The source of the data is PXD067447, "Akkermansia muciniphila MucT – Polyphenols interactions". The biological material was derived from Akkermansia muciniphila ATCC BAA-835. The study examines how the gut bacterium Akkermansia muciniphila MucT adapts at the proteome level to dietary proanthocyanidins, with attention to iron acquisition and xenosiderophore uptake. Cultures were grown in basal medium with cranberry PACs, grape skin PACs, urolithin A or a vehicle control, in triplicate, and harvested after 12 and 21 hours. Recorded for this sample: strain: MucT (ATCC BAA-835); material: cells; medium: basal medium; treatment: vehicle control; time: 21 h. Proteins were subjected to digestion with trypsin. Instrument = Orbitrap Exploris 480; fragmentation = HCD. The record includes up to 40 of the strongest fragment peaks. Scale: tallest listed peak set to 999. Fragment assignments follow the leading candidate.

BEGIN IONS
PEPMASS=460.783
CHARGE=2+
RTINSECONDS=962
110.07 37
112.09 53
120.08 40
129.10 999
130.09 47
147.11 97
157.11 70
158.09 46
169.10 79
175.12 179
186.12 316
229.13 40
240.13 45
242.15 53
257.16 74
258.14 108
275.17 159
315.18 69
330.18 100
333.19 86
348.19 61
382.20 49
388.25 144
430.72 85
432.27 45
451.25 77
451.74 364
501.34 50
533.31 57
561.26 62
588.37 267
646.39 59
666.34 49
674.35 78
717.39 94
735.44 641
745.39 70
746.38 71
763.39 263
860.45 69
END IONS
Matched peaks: {"F immonium": 120.08, "y1-18": 129.10, "y1-17": 130.09, "y1": 147.11, "b2-17": 169.10, "b2": 186.12, "internal IQ": 242.15, "y2-18": 257.16, "y2-17": 258.14, "y2": 275.17, "b3-18": 315.18, "internal FSI-18": 330.18, "b3": 333.19, "internal FSI": 348.19, "y3": 388.25, "y7(2+)": 432.27, "y4": 501.34, "b5": 533.31, "y5": 588.37, "b6": 646.39, "y6": 735.44}
Assignment: GKFSIIQK - secure, 99%
Monoisotopic mass: 919.5491 Da
Cleavages seen: 7 of 7
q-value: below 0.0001
Protein match: ErfK/YbiS/YcfS/YnhG family protein (Amuc_0515, B2UNY3)
Residues: 110-117
Organism: Akkermansia muciniphila
Precursor neutral mass: 919.551 Da
Residues whose order the peaks leave open: none
Another precursor seems to contribute: RPGCFLAR [z=2] - y1 175.12, b5 561.26, y6 666.34, b6 674.35, b7 745.39, y7 763.39